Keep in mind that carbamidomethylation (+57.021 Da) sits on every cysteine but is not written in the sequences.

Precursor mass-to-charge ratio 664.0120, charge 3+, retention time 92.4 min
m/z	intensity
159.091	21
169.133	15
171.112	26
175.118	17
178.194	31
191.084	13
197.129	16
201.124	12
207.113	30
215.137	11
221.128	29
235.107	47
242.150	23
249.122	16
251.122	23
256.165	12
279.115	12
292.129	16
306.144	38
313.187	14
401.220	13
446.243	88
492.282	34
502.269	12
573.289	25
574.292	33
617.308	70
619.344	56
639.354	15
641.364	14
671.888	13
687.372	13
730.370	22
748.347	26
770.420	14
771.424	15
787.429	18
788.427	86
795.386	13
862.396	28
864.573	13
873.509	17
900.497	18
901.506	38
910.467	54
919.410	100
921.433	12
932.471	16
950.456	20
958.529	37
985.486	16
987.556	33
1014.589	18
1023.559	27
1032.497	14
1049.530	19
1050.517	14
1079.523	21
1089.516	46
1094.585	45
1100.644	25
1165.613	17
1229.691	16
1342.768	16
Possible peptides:
1) ASKTPVGFIGLGNMGNPMAK | probable
Calculated monoisotopic mass: 1989.0176 Da
Error: -1.7 ppm
Matched intensity: 36%
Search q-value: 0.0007
Protein match: 3-hydroxyisobutyrate dehydrogenase, mitochondrial (HIBADH, P31937)
Species: Homo sapiens
Peptide ends: one end was not made by the enzyme
Residues whose order the peaks leave open: A1-G7, G15-N16, P17-K20
Interpreted peaks:
- 201.124: y2-17
- 401.220: internal-PVGF
- 446.243: y4
- 617.308: y6
- 641.364: b7
- 687.372: b14^2
- 748.347: y7
- 770.420: b8-18
- 788.427: b8
- 862.396: y8
- 901.506: b9
- 919.410: y9
- 958.529: b10
- 1032.497: y10
- 1089.516: y11

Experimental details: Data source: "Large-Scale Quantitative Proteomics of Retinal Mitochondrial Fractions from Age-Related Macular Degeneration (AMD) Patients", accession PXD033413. The origin of the sample is Homo sapiens. Experimental condition: material: retinal pigment epithelium, organelle-enriched fraction; clinical group: no AMD (Minnesota Grading System stage 1). Digest: trypsin. Acquired on Orbitrap Fusion Lumos.